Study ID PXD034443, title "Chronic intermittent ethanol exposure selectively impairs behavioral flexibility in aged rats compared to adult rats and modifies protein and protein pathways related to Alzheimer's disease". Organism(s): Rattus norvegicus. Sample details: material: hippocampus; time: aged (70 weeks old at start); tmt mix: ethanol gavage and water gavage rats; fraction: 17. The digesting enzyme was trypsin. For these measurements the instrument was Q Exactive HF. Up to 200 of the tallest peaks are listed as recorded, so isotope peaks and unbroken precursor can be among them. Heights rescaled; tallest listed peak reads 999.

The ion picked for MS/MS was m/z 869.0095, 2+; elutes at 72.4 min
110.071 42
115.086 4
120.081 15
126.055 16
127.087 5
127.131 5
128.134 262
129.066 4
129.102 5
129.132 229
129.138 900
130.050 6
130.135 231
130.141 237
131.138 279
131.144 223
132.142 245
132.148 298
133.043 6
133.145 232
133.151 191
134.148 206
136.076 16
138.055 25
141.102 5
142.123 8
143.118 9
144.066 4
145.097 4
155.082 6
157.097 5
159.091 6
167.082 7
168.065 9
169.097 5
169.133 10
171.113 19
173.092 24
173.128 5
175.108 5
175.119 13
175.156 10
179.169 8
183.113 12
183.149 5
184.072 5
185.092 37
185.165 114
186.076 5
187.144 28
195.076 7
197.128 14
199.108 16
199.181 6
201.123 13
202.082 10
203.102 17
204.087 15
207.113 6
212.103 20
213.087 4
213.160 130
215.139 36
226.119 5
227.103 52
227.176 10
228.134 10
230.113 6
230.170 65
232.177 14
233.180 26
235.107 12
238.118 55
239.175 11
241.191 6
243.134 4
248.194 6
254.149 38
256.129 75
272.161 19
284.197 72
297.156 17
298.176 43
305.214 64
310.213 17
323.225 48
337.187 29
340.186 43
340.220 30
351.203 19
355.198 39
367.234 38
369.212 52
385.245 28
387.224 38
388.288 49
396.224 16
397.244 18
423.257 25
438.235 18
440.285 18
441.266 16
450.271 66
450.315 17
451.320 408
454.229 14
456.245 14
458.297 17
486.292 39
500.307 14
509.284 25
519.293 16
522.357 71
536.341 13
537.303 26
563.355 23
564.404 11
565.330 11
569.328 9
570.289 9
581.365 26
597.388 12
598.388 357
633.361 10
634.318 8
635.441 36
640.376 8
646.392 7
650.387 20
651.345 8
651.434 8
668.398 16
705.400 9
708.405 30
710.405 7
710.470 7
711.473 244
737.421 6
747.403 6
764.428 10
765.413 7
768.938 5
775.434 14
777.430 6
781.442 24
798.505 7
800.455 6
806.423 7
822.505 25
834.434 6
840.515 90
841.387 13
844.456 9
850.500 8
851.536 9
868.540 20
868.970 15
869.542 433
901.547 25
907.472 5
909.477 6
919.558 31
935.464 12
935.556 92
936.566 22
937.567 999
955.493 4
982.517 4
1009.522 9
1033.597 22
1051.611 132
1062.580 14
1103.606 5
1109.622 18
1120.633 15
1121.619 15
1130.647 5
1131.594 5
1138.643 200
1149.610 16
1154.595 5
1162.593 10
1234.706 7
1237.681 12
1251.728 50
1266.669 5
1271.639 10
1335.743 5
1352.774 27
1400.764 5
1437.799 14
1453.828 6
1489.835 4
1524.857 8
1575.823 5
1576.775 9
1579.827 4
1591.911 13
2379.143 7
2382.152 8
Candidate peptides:
1. IVATTLSNPELFK(tmtpro) (confidence 0.99)
Precursor error: -0.0 ppm; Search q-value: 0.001; Source protein: Aspartate aminotransferase, cytoplasmic (Got1, P13221); Position in protein: 306-318; Species: Rattus norvegicus; Measured neutral mass: 1736.004 Da; Order not fixed by the main ion series: I1-V2
What each peak is: 451.320 (y1+); 598.388 (y2+); 711.473 (y3+); 840.515 (y4+); 937.567 (y5+); 1051.611 (y6+); 1138.643 (y7+); 1251.728 (y8+); 1352.774 (y9+); 1453.828 (y10+); 1524.857 (y11+); 213.160 (b2+); 284.197 (b3+); 385.245 (b4+); 486.292 (b5+); 800.455 (b8+); 822.505 (y4-H2O+); 919.558 (y5-H2O+); 1033.597 (y6-H2O+); 1120.633 (y7-H2O+); 1234.706 (y8-NH3+); 1335.743 (y9-NH3+); 367.234 (b4-H2O+); 581.365 (b6-H2O+); 668.398 (b7-H2O+); 1009.522 (b10-NH3+); 1121.619 (b11-H2O+); 185.165 (a2+); 458.297 (a5+); 143.118 (VA-CO internal); 145.097 (AT-CO internal); 155.082 (AT-H2O internal); 171.113 (VA internal); 173.092 (AT internal); 173.128 (LS-CO internal); 175.108 (TT-CO internal); 183.113 (LS-H2O internal); 184.072 (SN-H2O internal); 185.092 (TT-H2O internal); 187.144 (TL-CO internal); 197.128 (TL-H2O internal); 199.108 (PE-CO internal); 201.123 (LS internal); 202.082 (SN internal); 203.102 (TT internal); 212.103 (NP internal); 215.139 (TL internal); 227.103 (PE internal); 243.134 (EL internal); 254.149 (VAT-H2O internal); 272.161 (VAT internal); 340.186 (PEL internal); 387.224 (ATTL internal); 454.229 (NPEL internal); 120.081 (Imm-F); 305.214 (cleaved tag); 127.131 (tag reporter); 128.134 (tag reporter); 129.132 (tag reporter); 129.138 (tag reporter); 130.135 (tag reporter); 130.141 (tag reporter); 131.138 (tag reporter); 131.144 (tag reporter); 132.142 (tag reporter); 132.148 (tag reporter); 133.145 (tag reporter); 133.151 (tag reporter); 134.148 (tag reporter)